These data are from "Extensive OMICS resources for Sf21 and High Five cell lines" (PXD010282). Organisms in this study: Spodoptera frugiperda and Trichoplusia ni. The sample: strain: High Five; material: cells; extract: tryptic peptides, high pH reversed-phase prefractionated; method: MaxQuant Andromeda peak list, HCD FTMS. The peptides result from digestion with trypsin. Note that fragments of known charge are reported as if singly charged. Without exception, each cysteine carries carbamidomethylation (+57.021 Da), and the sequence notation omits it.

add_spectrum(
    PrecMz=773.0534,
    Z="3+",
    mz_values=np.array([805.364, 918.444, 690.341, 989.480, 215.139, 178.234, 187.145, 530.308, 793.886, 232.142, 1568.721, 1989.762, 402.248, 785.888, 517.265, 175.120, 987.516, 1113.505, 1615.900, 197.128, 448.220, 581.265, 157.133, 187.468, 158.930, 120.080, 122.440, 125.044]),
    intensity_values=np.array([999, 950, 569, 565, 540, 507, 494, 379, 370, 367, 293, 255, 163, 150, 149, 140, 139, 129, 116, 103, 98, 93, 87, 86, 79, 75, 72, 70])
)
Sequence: TLLTSNTPPSTNTALDCGAGIGR - 90%
Molecular formula: C95H161N29O36S; Share of listed intensity explained: 70%; Backbone bonds with an ion: 10 of 22; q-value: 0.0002; Protein: Alpha N-terminal protein methyltransferase 1 (LOC113501555, A0A7E5WD14); Protein positions: 49-71; Taxon: Trichoplusia ni; Precursor neutral mass: 2316.138 Da; Stretches of unproven order: T1-L2, L3-T7, P8-T13, G18-A19, G20-I21
Explained peaks:
- y(1) +R, 175.120
- y(2) +G, 232.142
- y(4) +GI, 402.248
- y(6) +GA, 530.308
- y(7) +C, 690.341
- y(8) +D, 805.364
- y(9) +L, 918.444
- y(10) +A, 989.480
- y(16)(2+), 793.886
- b(2) +TL, 215.139
- b(2)-18, 197.128
- a(2), 187.145